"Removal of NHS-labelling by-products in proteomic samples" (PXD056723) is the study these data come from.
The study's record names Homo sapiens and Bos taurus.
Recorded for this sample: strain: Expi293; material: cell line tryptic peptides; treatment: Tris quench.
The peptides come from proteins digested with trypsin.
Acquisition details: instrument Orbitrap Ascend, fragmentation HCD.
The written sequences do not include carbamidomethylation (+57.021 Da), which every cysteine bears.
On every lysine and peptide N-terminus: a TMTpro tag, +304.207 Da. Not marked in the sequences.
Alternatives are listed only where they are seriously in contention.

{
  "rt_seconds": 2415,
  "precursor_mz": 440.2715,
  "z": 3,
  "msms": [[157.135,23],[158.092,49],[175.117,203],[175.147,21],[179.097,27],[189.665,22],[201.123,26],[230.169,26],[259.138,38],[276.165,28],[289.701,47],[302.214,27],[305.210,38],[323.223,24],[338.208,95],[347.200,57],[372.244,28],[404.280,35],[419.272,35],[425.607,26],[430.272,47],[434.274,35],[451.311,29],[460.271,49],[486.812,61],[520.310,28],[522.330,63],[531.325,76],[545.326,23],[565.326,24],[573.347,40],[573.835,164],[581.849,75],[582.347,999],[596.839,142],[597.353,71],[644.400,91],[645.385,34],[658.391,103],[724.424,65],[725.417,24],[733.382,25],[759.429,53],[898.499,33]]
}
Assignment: VRDIAIATR [almost certain]
Chemical formula: C51[13C]7H104N16[15N]2O16; Share of listed intensity explained: 33%; Bonds covered: 8 of 8; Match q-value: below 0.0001; Observed mass: 1317.793 Da; Order taken from the database: none
Peak assignments:
y_1-NH3: 158.09
y_1: 175.12
y_2-NH3: 259.14
y_2: 276.17
b_3²⁺: 338.21
y_3: 347.20
b_1: 404.28
b_5²⁺: 430.27
precursor-H2O³⁺: 434.27
b_6²⁺: 486.81
b_7²⁺: 522.33
y_5: 531.33
y_6: 644.40
b_3-NH3: 658.39
y_7: 759.43
y_8-NH3: 898.50